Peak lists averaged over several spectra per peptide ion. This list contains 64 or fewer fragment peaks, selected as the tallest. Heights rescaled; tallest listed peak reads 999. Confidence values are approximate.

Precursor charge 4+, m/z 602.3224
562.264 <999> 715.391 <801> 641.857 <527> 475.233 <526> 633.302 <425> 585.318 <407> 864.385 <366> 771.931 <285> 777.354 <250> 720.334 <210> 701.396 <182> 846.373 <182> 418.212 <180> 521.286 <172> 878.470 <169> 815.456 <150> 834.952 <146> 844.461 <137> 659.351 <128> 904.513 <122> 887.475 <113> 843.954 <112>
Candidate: IPVHVSSIAHQLFISGSASGWGR
Estimated probability: 0.99
PTMs: none; Monoisotopic mass: 2405.2604 Da; Bond coverage: 12 of 22; Residues the ladder does not order: I1-A9, W21-R23
Ion assignments: 562.264 y5 | 715.391 b13++ | 641.857 b12++ | 475.233 y4 | 633.302 y6 | 585.318 b11++ | 864.385 y9 | 771.931 b14++ | 777.354 y8 | 720.334 y7 | 846.373 y9-H2O | 418.212 y3 | 521.286 b10++ | 878.470 b17-H2O++ | 815.456 b15++ | 834.952 b16-H2O++ | 844.461 b16++ 13C | 904.513 b9 | 887.475 b17++ | 843.954 b16++

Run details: The sample was prepared from Zea mays. Peptide fragmentation: CID.